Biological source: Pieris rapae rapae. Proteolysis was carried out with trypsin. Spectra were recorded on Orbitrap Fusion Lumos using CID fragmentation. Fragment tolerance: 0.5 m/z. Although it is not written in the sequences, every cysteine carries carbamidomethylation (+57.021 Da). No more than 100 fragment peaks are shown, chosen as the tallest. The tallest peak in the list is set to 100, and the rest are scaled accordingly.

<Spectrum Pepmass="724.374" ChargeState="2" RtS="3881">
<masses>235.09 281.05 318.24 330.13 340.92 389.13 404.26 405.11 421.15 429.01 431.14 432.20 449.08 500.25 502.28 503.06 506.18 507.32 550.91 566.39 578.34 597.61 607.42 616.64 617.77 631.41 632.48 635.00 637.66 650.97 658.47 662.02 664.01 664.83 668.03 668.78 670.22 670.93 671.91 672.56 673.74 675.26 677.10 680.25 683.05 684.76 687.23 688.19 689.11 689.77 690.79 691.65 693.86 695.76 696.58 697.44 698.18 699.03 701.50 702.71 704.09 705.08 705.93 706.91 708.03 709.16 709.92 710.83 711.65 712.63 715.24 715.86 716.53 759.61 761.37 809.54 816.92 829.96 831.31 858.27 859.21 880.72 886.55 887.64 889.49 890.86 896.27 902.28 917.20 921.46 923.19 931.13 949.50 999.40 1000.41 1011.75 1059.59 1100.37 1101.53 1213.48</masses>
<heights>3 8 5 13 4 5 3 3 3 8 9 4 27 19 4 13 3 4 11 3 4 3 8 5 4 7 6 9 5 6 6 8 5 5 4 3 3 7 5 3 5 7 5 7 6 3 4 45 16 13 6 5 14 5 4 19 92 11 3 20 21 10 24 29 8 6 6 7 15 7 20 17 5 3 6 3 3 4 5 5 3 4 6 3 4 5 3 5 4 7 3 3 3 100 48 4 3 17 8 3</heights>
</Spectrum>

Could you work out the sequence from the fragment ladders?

Charge 2+ and m/z 724.374 put the neutral mass of the precursor at 1446.733 Da.

y ions in order from the C-terminus, measured from water plus a proton (19.018):
y ion 389.13: +370.11 = an unresolved gap
y ion 502.28: +113.15 = L/I
y ion 831.31: +329.03 = an unresolved gap
y ion 902.28: +70.97 = A
y ion 999.40: +97.12 = P
y ion 1100.37: +100.97 = T
y ion 1213.48: +113.11 = L/I
From the final y ion to the full peptide (MH+): 234.26 = maybe A + Y, or F + S, or H + P, or M(+15.99) + S; order not shown

Reading the b ions from the N-terminus, with a proton (1.007) as the start:
b2 235.09: +234.08 = maybe A + Y, or F + S, or H + P, or M(+15.99) + S; order not shown
b4 449.08: +213.99 = maybe D + V, or L/I + T; order not shown
b ion 688.19: +239.11 = an unresolved gap

Given the precursor mass, the b ion at 688.19 and the y ion at 831.31 break bonds that are 70.75 apart: A
Given the precursor mass, the b ion at 688.19 and the y ion at 502.28 break bonds that are 258.28 apart: a mass that would fit E + E

The steps fix [234.08 Da]LTPAA[258.28 Da]L[370.11 Da], where a mass stands for residues that they leave open. L is written for L/I.

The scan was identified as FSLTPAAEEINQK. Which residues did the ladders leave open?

FS accounts for the 234.08 gap (calc. 234.100).
EE accounts for the 258.28 gap (calc. 258.085).
NQK accounts for the 370.11 gap (calc. 370.196).
Total: 1446.735 Da calculated, 1446.733 Da from the precursor.

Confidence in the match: firm
Matched peaks: 235.09 is b2, 330.13 is b3-H2O, 389.13 is y3, 421.15 is a4, 431.14 is b4-H2O, 449.08 is b4, 500.25 is y9 2+, 502.28 is y4, 550.91 is y10 2+, 670.22 is b7-H2O, 688.19 is b7, 689.11 is b7 13C, 715.24 is precursor-H2O 2+, 831.31 is y7, 902.28 is y8, 999.40 is y9, 1000.41 is y9 13C, 1100.37 is y10, 1101.53 is y10 13C, 1213.48 is y11